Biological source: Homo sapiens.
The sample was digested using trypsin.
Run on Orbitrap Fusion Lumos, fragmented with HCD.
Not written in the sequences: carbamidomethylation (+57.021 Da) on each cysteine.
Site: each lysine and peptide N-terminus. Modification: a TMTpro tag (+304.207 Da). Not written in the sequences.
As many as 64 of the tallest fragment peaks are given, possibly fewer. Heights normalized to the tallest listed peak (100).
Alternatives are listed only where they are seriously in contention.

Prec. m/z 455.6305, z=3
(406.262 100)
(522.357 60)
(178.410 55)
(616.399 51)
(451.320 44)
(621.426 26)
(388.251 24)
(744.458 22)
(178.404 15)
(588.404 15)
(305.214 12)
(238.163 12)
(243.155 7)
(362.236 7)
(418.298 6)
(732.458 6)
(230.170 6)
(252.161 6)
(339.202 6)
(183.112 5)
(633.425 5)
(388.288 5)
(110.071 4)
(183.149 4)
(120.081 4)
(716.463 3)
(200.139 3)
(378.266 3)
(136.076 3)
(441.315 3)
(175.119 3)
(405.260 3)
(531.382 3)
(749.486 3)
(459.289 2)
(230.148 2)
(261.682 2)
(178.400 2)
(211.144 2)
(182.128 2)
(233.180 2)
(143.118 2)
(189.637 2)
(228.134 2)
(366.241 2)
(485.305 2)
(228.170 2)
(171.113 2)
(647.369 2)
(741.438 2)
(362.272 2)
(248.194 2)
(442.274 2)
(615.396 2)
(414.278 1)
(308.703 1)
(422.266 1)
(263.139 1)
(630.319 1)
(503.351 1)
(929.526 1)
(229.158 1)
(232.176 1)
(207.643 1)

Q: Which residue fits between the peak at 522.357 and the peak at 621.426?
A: The spacing comes out at 99.069. That corresponds to valine (V), residue mass 99.068.

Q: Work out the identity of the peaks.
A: 451.32 (y1), 522.36 (y2), 261.68 (y2(2+)), 621.43 (y3), 749.49 (y4), 406.26 (b1), 616.40 (b3), 744.46 (b4), 732.46 (y4-NH3), 485.31 (b2-H2O), 378.27 (a1), 588.40 (a3), 716.46 (a4), 143.12 (internal VA-CO), 171.11 (internal VA), 183.15 (internal PL-CO), 200.14 (internal QV-CO), 211.14 (internal PL), 228.13 (internal QV), 339.20 (internal PLQ), 305.21 (whole tag)

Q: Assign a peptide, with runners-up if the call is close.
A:
- TPLQVAK, strong

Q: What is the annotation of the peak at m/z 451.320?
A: The ion observed at m/z 451.320 is y1. It represents the last residue (K), charge 1+.

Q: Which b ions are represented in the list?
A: b1, b3 and b4.